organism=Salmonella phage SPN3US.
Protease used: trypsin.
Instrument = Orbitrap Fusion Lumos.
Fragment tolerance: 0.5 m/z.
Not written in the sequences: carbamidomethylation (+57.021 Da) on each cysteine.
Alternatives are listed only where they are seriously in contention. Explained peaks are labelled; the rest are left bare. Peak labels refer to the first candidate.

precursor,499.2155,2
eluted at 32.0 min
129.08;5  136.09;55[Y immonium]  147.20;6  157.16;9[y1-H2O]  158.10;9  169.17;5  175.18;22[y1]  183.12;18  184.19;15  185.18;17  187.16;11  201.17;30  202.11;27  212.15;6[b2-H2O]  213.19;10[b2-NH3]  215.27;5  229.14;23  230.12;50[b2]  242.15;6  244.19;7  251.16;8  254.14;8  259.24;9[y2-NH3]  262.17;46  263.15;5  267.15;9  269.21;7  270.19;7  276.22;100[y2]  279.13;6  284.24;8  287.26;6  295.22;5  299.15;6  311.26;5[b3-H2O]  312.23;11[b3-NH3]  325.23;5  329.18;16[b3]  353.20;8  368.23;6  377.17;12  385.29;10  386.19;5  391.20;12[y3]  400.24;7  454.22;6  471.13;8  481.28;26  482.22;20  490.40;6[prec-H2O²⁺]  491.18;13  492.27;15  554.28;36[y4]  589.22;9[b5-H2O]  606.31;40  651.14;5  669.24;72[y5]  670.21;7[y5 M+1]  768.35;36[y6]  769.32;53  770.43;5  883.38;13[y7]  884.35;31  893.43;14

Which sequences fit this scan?
NDVDYDTR (confidence 99%)

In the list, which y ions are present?
y1, y2, y3, y4, y5, y6 and y7.

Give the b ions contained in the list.
b2 and b3.

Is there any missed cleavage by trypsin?
No.